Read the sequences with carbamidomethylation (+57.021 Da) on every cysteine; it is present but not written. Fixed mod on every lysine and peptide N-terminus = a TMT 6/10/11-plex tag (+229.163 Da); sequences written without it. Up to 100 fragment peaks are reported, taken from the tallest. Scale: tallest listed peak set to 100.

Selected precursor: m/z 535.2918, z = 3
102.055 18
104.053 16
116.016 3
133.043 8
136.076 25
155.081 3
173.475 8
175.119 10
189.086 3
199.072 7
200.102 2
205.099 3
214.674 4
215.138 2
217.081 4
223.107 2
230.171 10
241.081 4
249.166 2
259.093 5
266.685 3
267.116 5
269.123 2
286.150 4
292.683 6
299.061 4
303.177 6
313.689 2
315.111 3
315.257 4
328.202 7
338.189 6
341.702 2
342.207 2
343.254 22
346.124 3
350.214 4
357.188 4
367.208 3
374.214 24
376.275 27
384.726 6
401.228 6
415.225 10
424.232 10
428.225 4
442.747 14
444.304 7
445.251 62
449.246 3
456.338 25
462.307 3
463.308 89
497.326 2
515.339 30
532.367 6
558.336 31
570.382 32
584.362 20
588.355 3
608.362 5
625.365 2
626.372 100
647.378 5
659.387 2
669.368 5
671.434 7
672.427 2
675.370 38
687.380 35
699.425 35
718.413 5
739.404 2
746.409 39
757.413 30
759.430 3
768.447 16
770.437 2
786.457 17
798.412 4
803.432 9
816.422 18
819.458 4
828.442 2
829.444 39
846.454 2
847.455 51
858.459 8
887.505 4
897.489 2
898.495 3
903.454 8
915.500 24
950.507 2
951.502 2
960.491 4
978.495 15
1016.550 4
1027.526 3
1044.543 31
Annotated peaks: 104.053 immonium M | 133.043 immonium C(cam) | 136.076 immonium Y | 230.171 tag ion | 313.689 y3(2+) | 315.257 a1 | 343.254 b1 | 376.275 y1 | 444.304 b2 | 463.308 y2 | 497.326 b3-H2O | 515.339 b3 | 608.362 y3-H2O | 626.372 y3 | 647.378 a4 | 675.370 b4 | 718.413 a5 | 739.404 y4-H2O | 746.409 b5 | 757.413 y4 | 819.458 a6 | 829.444 b6-H2O | 847.455 b6 | 858.459 y5 | 960.491 b7-H2O | 978.495 b7
Best hit: ITACATMYSK (very strong)
Modified residues: only the fixed ones; Monoisotopic mass: 1602.8515 Da; Precursor error: +1.3 ppm; Backbone bonds with an ion: 9 of 9; Residues whose order the peaks leave open: none

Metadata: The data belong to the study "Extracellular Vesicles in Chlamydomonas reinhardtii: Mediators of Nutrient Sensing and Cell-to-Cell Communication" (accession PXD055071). The sample derives from Chlamydomonas reinhardtii. The sample: material: extracellular vesicles from culture medium. The protease used was trypsin. Data were collected with HCD fragmentation on Orbitrap Fusion.